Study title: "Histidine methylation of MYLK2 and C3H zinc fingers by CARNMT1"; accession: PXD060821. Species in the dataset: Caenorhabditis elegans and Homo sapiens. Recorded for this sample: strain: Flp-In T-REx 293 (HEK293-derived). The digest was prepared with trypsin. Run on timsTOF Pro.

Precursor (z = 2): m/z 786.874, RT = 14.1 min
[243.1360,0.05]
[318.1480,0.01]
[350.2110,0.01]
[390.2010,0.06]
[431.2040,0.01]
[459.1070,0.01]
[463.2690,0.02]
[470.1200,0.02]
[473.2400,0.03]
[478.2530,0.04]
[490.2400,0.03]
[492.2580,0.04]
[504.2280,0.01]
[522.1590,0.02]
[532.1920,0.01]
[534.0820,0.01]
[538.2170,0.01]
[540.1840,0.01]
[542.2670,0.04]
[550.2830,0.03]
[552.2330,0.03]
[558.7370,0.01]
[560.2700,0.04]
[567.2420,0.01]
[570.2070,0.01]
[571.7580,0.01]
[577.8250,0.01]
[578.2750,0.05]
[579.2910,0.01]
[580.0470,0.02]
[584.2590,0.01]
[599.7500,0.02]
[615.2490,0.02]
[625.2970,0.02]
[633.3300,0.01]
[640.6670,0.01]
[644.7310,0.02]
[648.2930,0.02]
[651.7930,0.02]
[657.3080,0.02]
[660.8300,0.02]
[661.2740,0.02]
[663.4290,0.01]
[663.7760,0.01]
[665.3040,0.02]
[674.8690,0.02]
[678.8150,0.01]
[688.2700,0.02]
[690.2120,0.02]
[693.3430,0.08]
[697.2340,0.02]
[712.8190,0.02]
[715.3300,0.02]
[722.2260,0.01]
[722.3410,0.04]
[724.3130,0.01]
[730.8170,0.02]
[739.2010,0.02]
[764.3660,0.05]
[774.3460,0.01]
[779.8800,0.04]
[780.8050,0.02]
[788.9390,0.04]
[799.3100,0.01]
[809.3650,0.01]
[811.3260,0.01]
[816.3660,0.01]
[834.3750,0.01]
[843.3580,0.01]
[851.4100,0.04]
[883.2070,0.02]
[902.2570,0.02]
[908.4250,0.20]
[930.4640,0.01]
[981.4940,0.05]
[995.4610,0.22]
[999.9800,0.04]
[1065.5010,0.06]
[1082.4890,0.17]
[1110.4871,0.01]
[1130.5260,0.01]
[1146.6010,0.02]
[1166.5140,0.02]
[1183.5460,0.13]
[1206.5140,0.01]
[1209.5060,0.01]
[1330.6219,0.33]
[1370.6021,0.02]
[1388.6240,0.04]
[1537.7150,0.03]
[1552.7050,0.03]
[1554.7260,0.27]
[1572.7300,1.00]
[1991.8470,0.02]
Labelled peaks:
ion	m/z
b2	243.1360
b3	390.2010
b4-H2O	473.2400
y4	478.2530
a5	550.2830
b5-H2O	560.2700
b5	578.2750
y5	579.2910
y13-NH3^2	657.3080
b6	665.3040
y6	693.3430
b7	722.3410
y7	764.3660
b8	809.3650
y8-NH3	834.3750
y8	851.4100
y9	908.4250
y10	995.4610
y11	1082.4890
y12-NH3	1166.5140
y12	1183.5460
b12-H2O	1206.5140
y13	1330.6219
precursor	1572.7300
First choice: LEFTSSGSANTETTK
P(correct): 0.99
PTMs: none
Formula: C65H105N17O28
Theoretical neutral mass: 1571.7315 Da
Bond coverage: 10 of 14
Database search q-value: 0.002
From protein: Non-selective voltage-gated ion channel VDAC1 (VDAC1, P21796)
Organism: Homo sapiens
Residues the ladder does not order: L1-E2, E12-K15